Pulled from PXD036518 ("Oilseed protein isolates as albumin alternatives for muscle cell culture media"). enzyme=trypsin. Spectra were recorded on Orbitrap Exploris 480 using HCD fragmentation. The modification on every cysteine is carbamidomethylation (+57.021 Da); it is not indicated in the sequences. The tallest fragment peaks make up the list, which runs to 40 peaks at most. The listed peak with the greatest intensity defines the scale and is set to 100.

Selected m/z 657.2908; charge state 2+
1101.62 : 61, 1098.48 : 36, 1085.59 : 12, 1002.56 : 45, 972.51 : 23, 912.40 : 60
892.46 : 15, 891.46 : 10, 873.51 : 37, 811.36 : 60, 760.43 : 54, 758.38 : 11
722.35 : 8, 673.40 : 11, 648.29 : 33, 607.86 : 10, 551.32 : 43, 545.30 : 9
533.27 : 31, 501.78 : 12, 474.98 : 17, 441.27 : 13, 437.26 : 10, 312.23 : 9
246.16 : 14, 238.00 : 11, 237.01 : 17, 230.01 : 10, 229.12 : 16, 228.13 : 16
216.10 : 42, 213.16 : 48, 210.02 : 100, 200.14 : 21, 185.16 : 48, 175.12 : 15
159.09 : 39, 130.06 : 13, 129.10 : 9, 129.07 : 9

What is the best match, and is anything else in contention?
1. TNWTYDSAEAR (prob. 0.99)

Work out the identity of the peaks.
159.09 -> immonium W, 175.12 -> y1, 216.10 -> b2, 246.16 -> y2, 533.27 -> y5, 648.29 -> y6, 811.36 -> y7, 912.40 -> y8, 1098.48 -> y9

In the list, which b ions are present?
b2.